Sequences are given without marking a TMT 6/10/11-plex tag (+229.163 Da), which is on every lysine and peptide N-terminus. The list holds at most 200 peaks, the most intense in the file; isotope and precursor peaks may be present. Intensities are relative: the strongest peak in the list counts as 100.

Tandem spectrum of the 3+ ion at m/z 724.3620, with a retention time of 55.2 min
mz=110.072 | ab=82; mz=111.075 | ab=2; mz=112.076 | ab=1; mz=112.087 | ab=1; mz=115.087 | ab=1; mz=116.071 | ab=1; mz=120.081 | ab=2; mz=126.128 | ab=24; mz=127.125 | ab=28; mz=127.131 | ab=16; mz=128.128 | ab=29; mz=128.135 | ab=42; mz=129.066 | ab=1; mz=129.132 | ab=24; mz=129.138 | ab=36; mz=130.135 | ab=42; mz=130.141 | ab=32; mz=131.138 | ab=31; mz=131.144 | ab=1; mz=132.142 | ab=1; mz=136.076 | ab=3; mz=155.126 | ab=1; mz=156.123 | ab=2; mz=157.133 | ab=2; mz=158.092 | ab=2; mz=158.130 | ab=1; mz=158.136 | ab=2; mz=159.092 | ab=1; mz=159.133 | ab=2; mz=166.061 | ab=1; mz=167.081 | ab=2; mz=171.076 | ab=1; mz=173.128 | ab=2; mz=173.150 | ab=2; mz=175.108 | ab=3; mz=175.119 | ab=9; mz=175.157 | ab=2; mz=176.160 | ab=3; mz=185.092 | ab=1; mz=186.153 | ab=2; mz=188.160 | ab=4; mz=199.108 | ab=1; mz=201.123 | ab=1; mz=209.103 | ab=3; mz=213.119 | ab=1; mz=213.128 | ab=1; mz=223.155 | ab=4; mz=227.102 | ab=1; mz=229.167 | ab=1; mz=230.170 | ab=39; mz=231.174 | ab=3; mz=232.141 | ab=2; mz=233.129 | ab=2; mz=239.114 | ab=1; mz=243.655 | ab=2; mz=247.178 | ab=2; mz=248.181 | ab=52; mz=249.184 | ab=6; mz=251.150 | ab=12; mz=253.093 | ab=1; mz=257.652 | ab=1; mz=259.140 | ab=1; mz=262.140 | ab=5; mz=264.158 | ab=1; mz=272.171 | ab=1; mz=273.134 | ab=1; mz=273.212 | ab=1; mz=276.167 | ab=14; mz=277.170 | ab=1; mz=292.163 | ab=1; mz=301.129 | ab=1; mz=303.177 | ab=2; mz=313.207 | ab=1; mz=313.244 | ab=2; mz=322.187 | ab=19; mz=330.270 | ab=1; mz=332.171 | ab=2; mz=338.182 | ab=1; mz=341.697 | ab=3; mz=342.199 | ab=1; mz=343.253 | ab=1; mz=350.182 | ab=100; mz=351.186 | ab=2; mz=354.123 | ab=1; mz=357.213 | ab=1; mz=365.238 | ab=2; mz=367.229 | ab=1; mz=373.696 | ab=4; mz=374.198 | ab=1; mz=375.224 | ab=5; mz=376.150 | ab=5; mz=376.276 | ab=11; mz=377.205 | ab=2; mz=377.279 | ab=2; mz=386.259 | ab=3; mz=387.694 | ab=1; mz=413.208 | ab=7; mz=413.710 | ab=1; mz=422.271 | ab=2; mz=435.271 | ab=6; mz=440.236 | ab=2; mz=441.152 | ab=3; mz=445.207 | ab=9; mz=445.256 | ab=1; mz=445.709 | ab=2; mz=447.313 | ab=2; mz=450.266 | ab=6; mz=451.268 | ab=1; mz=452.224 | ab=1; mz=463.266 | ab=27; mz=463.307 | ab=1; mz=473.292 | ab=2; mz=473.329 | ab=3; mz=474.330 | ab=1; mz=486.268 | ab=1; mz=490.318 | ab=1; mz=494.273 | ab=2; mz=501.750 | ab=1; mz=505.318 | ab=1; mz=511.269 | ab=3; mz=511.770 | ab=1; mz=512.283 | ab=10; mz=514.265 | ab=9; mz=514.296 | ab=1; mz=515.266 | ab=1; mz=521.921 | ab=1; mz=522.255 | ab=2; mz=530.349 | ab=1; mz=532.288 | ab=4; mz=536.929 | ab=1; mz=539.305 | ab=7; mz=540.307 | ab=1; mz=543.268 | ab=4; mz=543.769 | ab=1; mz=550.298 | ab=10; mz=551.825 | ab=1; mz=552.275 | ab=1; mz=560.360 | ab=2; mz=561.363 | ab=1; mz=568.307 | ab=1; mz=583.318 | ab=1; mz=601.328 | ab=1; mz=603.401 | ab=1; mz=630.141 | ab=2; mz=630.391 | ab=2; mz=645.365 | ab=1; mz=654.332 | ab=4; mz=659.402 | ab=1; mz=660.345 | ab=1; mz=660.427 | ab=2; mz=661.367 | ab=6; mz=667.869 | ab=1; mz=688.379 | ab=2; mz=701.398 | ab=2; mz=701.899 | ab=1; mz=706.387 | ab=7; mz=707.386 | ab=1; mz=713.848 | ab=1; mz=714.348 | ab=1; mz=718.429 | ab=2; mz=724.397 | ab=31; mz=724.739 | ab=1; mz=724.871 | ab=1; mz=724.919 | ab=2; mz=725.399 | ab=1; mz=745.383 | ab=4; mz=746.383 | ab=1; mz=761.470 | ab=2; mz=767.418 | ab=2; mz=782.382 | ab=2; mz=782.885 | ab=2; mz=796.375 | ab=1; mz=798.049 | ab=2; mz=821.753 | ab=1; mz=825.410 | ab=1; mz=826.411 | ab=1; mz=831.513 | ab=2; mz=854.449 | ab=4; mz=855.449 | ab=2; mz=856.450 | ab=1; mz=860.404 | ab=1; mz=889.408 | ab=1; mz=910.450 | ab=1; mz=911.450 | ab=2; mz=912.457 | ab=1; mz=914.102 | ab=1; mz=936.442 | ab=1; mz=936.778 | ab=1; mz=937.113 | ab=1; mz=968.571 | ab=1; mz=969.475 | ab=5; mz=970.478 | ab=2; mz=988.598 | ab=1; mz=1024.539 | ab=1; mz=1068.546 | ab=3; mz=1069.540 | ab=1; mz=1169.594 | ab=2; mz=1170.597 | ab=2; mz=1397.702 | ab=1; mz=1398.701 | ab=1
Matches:
1. M(ox)HPYDLTVDSLDVHAGR	high, 99%
Modified residues: oxidation on M1
Theoretical neutral mass: 2170.0680 Da
Mass error: -1.8 ppm
Matched intensity: 51%
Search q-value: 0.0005
Source protein: AMP deaminase (AMPD1, A0A9L0TJD4)
Taxon: Equus caballus
Neutral mass: 2170.064 Da
Residues whose order the peaks leave open: P3-Y4
Identified fragments:
110.072 imm(H)
111.075 imm(H) iso1
112.087 imm(R-NH3)
126.128 reporter
127.125 reporter
127.131 reporter
128.128 reporter
128.135 reporter
129.132 reporter
129.138 reporter
130.135 reporter
130.141 reporter
131.138 reporter
131.144 reporter
132.142 reporter iso1
136.076 imm(Y)
158.092 y1-NH3
175.119 y1
230.170 cleaved tag
231.174 cleaved tag iso1
232.141 y2
303.177 y3
376.150 int(PYD)
377.205 b1
387.694 b4++
440.236 y4
445.207 b5++
445.709 b5++ iso1
450.266 b2-CH4SO
451.268 b2-CH4SO iso1
486.268 a2
501.750 b6++
514.265 b2
515.266 b2 iso1
539.305 y5
540.307 y5 iso1
543.268 b7-H2O++
543.769 b7-H2O++ iso1
552.275 b7++
583.318 a3
654.332 y6
767.418 y7
825.410 b5-CH4SO
826.411 b5-CH4SO iso1
854.449 y8
855.449 y8 iso1
856.450 y8 iso2
889.408 b5
969.475 y9
970.478 y9 iso1
1068.546 y10
1069.540 y10 iso1
1169.594 y11
1170.597 y11 iso1
1397.702 y13
1398.701 y13 iso1

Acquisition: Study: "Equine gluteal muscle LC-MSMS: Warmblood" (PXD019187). The sample analysed here came from Equus caballus. Sample conditions: strain: Warmblood; material: gluteus medius muscle; mixed groups: myofibrillar myopathy and control horses in one TMT10 set; extract: RIPA buffer protein extract, tryptic peptides. Digestion was done with trypsin. The instrument in this experiment was Q Exactive HF.